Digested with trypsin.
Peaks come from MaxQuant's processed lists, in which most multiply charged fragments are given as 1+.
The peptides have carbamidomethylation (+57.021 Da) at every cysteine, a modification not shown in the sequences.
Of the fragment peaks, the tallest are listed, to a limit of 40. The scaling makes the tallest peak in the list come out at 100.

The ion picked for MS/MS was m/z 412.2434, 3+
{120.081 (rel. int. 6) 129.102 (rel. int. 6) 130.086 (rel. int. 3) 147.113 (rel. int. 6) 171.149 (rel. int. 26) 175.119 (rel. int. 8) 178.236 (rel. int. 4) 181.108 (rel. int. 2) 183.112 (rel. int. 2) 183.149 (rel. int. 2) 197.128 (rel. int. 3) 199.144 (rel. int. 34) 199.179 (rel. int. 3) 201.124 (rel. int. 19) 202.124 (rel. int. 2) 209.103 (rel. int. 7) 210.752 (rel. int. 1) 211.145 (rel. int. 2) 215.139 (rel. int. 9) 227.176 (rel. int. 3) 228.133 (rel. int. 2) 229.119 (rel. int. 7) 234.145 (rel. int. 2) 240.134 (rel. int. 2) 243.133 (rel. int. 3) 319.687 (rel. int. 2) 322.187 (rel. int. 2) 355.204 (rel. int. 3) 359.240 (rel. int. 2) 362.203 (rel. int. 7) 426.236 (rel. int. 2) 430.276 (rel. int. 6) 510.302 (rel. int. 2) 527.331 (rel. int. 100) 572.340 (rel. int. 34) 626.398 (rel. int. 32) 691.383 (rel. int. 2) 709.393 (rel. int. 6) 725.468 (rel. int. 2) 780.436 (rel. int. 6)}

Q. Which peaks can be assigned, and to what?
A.
- y1-H2O, 129.102
- y1-NH3, 130.086
- y1, 147.113
- a2, 201.124
- b2, 229.119
- internal LAH, 322.187
- y6++, 355.204
- y3, 362.203
- internal PLSQ, 426.236
- y5, 572.340
- y6-H2O, 691.383
- y6, 709.393
- y7, 780.436

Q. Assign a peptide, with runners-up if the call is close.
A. VELLAHPLSQK [99%]

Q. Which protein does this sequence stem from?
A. Transient receptor potential cation channel subfamily A member 1 isoform X9 (LOC118267897, A0A9R0E715, Spodoptera frugiperda), residues 805 to 815 (not unique: other genes encoding it, 2).

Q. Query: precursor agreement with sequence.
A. The error is +0.2 ppm, given a calculated m/z of 412.2433.